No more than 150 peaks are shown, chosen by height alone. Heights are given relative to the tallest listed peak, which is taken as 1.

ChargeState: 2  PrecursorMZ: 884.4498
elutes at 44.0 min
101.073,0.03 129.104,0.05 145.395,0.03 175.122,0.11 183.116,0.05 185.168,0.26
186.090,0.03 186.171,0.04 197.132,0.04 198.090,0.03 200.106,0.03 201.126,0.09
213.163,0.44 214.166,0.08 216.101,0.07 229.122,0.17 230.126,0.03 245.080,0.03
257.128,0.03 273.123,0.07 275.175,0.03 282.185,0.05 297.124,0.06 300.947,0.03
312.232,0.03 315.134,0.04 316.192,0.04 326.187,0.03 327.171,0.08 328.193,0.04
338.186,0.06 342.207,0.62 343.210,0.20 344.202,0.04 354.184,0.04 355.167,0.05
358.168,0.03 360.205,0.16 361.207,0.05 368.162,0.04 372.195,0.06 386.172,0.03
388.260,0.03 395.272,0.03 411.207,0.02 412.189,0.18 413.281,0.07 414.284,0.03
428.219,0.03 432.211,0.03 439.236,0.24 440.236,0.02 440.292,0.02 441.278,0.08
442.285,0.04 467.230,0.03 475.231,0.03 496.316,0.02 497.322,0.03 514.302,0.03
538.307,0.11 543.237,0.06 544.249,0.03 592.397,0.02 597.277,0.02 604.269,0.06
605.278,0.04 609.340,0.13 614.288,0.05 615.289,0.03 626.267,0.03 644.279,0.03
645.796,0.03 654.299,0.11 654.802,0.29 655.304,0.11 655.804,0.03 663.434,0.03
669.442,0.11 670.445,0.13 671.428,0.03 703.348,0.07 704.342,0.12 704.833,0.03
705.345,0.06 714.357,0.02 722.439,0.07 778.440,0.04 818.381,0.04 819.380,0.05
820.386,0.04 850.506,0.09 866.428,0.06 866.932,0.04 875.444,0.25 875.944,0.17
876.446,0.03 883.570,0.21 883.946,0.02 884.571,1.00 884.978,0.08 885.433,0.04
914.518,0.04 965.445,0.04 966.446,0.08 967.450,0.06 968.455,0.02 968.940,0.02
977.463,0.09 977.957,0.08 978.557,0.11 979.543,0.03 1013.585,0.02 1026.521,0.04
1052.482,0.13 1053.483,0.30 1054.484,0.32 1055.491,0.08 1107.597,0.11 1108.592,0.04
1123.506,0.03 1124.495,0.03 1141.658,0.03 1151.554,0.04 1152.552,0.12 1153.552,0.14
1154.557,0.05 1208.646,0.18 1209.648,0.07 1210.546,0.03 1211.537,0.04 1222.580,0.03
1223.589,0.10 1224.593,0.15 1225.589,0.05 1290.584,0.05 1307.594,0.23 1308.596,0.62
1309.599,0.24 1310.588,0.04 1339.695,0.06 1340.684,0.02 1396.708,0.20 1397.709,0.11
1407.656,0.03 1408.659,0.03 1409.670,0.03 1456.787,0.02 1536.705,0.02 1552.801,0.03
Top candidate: QSGVGMTEQQLAVTYR
Match probability: 99%
PTMs: none | Precursor error: +13.0 ppm | Explained intensity: 21% | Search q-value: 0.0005 | Taxon: Brochothrix thermosphacta
Fragment annotation:
- prec-H2O 2+, 875.444
- y3, 439.236
- y12, 1396.708
- y10, 1208.646
- b5-NH3, 412.189
- prec-H2O 2+ M+1, 875.944
- y5, 609.340
- y12 M+1, 1397.709
- y4, 538.307
- y8, 978.557
- y9, 1107.597
- y1, 175.122
- y10 M+1, 1209.648
- b3, 273.123
- b2, 216.101
- y2, 338.186
- y11, 1339.695
- b4, 372.195
- b4-NH3, 355.167
- int. EQQ-H2O, 368.162
- b4-H2O, 354.184
- y9 M+1, 1108.592
- y14, 1552.801
- a1, 101.073
- b7-NH3, 644.279
- b2-H2O, 198.090
- int. EQQ, 386.172
- prec-H2O 2+ M+2, 876.446
- b5-H2O, 411.207
- y3 M+1, 440.236

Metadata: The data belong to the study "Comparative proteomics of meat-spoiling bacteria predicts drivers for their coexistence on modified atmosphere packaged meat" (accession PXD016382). The sample: material: bacterial cells; medium: meat simulation medium; time: exponential growth phase. Digestion was done with trypsin. Acquisition details: instrument Q Exactive HF-X, fragmentation HCD.